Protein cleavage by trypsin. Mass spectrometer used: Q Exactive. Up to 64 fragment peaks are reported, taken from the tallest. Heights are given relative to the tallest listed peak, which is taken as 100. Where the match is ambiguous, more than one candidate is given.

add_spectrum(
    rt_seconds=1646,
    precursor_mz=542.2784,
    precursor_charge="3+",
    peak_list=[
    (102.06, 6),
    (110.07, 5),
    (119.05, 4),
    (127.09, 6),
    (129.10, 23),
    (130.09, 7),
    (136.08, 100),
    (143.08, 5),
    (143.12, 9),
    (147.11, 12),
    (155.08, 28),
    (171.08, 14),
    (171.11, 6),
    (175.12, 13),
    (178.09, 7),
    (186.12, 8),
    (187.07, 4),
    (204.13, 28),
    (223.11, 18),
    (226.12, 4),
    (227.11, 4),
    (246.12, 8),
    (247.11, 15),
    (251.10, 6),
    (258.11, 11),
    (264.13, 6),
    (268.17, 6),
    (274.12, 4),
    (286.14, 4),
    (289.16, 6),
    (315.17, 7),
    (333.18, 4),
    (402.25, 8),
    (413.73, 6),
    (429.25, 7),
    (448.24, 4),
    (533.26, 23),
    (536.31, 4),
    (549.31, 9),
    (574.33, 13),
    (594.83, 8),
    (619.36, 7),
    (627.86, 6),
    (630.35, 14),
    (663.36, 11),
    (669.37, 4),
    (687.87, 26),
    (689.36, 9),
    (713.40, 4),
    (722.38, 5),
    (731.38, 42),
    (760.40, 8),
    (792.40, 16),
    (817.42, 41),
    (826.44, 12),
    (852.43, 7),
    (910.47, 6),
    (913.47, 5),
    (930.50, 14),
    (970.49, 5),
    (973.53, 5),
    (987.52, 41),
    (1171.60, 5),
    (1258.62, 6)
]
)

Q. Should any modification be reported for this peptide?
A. The answer is no.

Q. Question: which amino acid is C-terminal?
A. Lysine, symbol K.

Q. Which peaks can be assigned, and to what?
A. 147.11 y1, 204.13 y2, 333.18 y3, 973.53 y8, 594.83 y10^2, 630.35 y11^2, 687.87 y12^2, 731.38 y13^2, 251.10 b2, 129.10 y1-H2O, 130.09 y1-NH3, 186.12 y2-H2O, 315.17 y3-H2O, 722.38 y13-H2O^2, 223.11 a2, 102.06 immonium E, 136.08 immonium Y

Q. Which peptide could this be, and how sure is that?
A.
1. YSDASKLREEIEGK [99%]